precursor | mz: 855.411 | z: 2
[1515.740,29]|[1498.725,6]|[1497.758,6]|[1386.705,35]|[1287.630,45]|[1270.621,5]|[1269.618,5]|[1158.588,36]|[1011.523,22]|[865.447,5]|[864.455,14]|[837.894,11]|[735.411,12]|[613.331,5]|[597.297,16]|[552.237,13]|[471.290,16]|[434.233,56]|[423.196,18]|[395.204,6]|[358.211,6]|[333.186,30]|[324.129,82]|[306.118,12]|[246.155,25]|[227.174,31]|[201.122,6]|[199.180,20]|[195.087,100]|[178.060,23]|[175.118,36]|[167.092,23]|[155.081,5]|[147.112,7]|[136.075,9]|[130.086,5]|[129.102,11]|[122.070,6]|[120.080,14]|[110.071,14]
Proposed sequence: GHEVEFFENSLFVR
Assignment confidence: almost certain, 99%
Lower-ranked matches: none
Mods: none
Elemental formula: C79H112N20O23
Theoretical neutral mass: 1708.8209 Da
Cleavages seen: 8 of 13
Order taken from the database: G1-H2, N9-V13
Peak assignments: y1 +R = 175.12 | y6 = 735.41 | y7 +E = 864.46 | y8 +F = 1011.52 | y9 +F = 1158.59 | y10 +E = 1287.63 | y11 +V = 1386.71 | y12 +E = 1515.74 | b2 +GH = 195.09 | b3 +E = 324.13 | b4 +V = 423.20 | b5 +E = 552.24 | y10-18 = 1269.62 | y12-17 = 1498.73 | b3-18 = 306.12 | a2 = 167.09 | a4 = 395.20 | int. SL = 201.12 | imm(H) = 110.07 | imm(F) = 120.08 | y10-18 M+1 = 1270.62

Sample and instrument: Proteolysis: trypsin. Acquisition: HCD on Orbitrap Exploris 480.